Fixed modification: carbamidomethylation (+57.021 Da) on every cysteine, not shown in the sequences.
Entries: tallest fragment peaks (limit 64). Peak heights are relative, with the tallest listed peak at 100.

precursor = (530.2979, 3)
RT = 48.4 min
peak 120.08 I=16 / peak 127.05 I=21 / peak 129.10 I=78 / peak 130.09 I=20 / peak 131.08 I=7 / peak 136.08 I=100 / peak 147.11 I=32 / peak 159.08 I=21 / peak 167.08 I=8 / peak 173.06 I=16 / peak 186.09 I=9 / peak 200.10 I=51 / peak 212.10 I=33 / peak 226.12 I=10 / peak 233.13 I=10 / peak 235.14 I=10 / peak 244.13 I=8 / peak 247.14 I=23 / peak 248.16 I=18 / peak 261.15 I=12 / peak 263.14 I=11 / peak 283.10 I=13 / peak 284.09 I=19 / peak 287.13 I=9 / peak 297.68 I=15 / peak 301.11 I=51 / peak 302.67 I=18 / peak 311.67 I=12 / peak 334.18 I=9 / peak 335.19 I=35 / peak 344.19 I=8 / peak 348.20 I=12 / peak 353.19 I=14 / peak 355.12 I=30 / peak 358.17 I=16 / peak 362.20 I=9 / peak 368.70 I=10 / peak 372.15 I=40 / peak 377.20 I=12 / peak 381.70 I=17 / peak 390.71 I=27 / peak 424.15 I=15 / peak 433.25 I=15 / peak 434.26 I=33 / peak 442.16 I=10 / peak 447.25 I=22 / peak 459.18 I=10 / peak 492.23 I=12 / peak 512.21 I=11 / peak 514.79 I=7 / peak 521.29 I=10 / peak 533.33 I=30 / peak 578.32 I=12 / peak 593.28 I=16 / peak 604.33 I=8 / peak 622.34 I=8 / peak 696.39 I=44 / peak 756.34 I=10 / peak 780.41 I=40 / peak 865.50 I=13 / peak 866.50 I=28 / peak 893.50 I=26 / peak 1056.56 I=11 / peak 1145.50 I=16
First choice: HRLNTTGLYVVSTK
Certainty: 99%
PTMs: none | Molecular formula: C70H117N21O21 | Calculated mass: 1587.8733 Da | Precursor error: -0.9 ppm | Share of listed intensity explained: 57% | Bonds covered: 10 of 13 | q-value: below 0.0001 | Protein: Protein purity of essence (LOC113494523, A0A7E5VK81) | Residues: 2400-2413 | Species: Trichoplusia ni | Observed mass: 1587.872 Da
Ions assigned:
147.11	y1+
248.16	y2+
335.19	y3+
434.26	y4+
533.33	y5+
696.39	y6+
866.50	y8+
521.29	b4+
261.15	b4++
622.34	b5+
311.67	b5++
362.20	b6++
780.41	b7+
390.71	b7++
893.50	b8+
447.25	b8++
1056.56	b9+
578.32	b10++
129.10	y1-H2O+
130.09	y1-NH3+
604.33	b5-H2O+
302.67	b5-H2O++
353.19	b6-H2O++
381.70	b7-H2O++
865.50	a8+
131.08	internal-TG-CO
159.08	internal-TG
235.14	internal-YV-CO
263.14	internal-YV
334.18	internal-GLY
136.08	imm Y

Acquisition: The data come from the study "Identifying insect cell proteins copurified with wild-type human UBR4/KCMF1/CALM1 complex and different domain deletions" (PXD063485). organism=Trichoplusia ni. Digestion of the proteins employed trypsin. Recorded with HCD fragmentation (instrument: Orbitrap Exploris 480).